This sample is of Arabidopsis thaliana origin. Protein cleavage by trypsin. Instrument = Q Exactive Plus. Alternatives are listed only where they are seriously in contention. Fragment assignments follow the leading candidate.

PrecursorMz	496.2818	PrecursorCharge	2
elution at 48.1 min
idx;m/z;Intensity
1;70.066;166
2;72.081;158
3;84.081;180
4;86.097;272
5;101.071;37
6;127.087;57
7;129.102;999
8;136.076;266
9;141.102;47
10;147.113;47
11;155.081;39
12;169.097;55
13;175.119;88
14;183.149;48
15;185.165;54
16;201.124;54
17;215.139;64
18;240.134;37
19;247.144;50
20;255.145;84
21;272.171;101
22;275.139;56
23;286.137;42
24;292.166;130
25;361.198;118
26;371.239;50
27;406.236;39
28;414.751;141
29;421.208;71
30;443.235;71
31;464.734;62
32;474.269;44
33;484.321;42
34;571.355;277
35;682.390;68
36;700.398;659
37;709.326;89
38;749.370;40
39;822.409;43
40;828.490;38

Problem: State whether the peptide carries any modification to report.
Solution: None to report.

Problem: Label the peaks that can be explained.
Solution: 175.119 y1 +R | 272.171 y2 +P | 371.239 y3 +V | 484.321 y4 +L | 571.355 y5 +S | 700.398 y6 +E | 828.490 y7 +K | 414.751 y7^2 | 292.166 b2 +YK | 421.208 b3 +E | 255.145 y2-17 | 682.390 y6-18 | 406.236 y7-17^2 | 275.139 b2-17 | 201.124 int SL | 70.066 immonium P | 72.081 immonium V | 84.081 immonium K-17 | 86.097 immonium L/I | 136.076 immonium Y

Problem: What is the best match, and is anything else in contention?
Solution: YKESLVPR - 0.99

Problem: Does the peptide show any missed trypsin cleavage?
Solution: Yes: after K2 (1 in all).

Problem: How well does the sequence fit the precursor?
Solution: By calculation the m/z is 496.2822, which means an error of -0.8 ppm.